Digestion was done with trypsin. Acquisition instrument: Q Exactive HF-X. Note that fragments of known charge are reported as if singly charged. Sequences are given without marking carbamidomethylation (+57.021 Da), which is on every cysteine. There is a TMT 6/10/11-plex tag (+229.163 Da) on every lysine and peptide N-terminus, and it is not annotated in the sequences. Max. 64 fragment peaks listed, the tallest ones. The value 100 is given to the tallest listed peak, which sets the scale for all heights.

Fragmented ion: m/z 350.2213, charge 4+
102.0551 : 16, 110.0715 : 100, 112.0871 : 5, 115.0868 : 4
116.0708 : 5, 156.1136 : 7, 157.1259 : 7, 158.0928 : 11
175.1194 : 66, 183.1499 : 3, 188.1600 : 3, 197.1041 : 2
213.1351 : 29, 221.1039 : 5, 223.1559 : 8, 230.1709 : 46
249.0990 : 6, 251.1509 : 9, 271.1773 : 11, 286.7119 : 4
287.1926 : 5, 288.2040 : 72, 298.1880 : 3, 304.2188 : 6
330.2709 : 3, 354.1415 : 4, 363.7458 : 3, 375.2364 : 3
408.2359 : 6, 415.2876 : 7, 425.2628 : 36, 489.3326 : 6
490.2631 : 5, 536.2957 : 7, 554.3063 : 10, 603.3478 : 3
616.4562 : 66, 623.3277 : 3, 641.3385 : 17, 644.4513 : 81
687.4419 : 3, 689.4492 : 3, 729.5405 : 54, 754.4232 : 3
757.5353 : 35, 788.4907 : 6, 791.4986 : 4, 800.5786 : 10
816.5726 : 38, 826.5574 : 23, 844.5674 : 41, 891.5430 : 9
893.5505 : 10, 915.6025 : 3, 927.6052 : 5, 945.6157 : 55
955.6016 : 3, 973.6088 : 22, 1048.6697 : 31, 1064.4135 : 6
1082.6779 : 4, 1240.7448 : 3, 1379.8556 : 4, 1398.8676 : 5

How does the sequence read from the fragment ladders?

The precursor's neutral mass is 1396.856 Da, given m/z 350.2213 and charge 4+.

y-ion series, C-terminus onward, starting at 19.018 (water plus a proton):
y1 175.1194: +156.1016 = R
y2 288.2040: +113.0846 = L/I
y3 425.2628: +137.0588 = H
y4 554.3063: +129.0435 = E
y5 641.3385: +87.0322 = S
y6 754.4232: +113.0847 = L/I
Delta mass, final y ion to intact peptide (MH+): 643.44 = a gap, perhaps G + K(+229.16), after taking off the terminal +229.16

b ladder, starting at 1.007 for a proton, read from the N-terminus:
b1 287.1926: +286.1853 = G with the terminal +229.16
b2 644.4513: +357.2587 = K(+229.16)
b3 757.5353: +113.0840 = L/I
b4 844.5674: +87.0321 = S
b5 973.6088: +129.0414 = E
Taking water and the last b ion from MH+ leaves 406.24 = a stretch of undetermined residues

Matched to GKLSEHLR, 1396.856 Da calc. These steps cannot tell L from I.

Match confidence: almost certain, 99%
Ion assignments:
102.0551	Imm-E
110.0715	Imm-H
112.0871	Imm-R-17
158.0928	y1-17
175.1194	y1
213.1351	y3^2
223.1559	internal HL-28
230.1709	intact tag
251.1509	internal HL
271.1773	y2-17
287.1926	b1
288.2040	y2
354.1415	internal SEH
408.2359	y3-17
425.2628	y3
536.2957	y4-18
554.3063	y4
616.4562	a2
623.3277	y5-18
641.3385	y5
644.4513	b2
729.5405	a3
754.4232	y6
757.5353	b3
816.5726	a4
826.5574	b4-18
844.5674	b4
945.6157	a5
955.6016	b5-18
973.6088	b5